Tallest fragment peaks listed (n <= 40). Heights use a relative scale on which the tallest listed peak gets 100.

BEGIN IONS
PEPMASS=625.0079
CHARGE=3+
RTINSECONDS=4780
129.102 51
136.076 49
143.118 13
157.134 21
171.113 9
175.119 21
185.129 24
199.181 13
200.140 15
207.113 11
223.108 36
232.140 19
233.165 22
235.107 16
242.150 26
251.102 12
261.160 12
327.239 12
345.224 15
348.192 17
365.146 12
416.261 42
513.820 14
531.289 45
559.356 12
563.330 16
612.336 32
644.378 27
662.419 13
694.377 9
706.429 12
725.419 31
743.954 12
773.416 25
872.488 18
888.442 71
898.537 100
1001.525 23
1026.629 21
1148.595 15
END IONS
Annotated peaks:
175.119	y1
232.140	y2
345.224	y3
416.261	y4
531.289	y5
644.378	y6
773.416	y7
888.442	y8
1001.525	y9
1148.595	y10
612.336	b6
725.419	b7
872.488	b8
242.150	internal-AIG
Match: DKSPAIIFIDEIDAIGR
Confidence: 99%
Alternatives: none close
Modifications: none | Chemical formula: C84H137N21O27 | Calculated monoisotopic mass: 1871.9993 Da | Precursor error: +1.4 ppm | Explained intensity: 43% | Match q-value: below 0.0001 | Neutral mass: 1872.002 Da

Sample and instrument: The sample under study is from Maribacter sp. MAR_2009_72. Experimental condition: strain: MAR_2009_72 (DSM 29384); material: cells; medium: HaHa_100V with 0.3 g/L casamino acids; treatment: galactose; dose: 2 g/L; time: harvest at OD600 0.25. The proteins underwent trypsin digestion. Instrument: Q Exactive HF, HCD.